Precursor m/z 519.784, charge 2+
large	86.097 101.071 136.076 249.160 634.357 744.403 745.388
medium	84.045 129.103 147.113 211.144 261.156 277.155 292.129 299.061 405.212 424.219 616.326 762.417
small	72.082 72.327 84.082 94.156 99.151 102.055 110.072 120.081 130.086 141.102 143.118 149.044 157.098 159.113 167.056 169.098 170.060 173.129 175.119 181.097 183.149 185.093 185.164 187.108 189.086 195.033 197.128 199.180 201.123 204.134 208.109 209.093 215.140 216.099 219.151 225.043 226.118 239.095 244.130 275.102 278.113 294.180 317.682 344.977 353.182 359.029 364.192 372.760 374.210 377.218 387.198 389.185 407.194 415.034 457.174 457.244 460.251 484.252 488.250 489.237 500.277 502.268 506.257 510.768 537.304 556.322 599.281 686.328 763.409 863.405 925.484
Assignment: LYQPLYNK [confident, 99%]
Calculated mass: 1037.5546 Da | Cleavages seen: 7 of 7 | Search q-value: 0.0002 | Precursor neutral mass: 1037.553 Da | Residues whose order the peaks leave open: none
Fragment annotation:
147.113: y1
261.156: y2
424.219: y3
537.304: y4
634.357: y5
317.682: y5²⁺
762.417: y6
925.484: y7
277.155: b2
405.212: b3
502.268: b4
129.103: y1-H2O
130.086: y1-NH3
244.130: y2-NH3
407.194: y3-NH3
745.388: y6-NH3
484.252: b4-H2O
249.160: a2
377.218: a3
183.149: internal PL-CO
211.144: internal PL
226.118: internal QP
278.113: internal YN
292.129: internal YQ
374.210: internal PLY
389.185: internal YQP
488.250: internal PLYN
84.045: imm(Q-NH3)
84.082: imm(K-NH3)
86.097: imm(L/I)
101.071: imm(Q)
136.076: imm(Y)

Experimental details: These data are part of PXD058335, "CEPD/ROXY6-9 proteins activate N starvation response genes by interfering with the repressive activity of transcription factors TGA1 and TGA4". The specimen is from Arabidopsis thaliana. Experimental condition: strain: Col-0; material: root; treatment: biotin 150 µM, 1 h; extract: streptavidin pull-down of biotinylated proteins. Digestion was done with trypsin. Instrument for these spectra: Q Exactive HF. Fragment m/z values are singly charged equivalents where a charge could be assigned, and as recorded otherwise.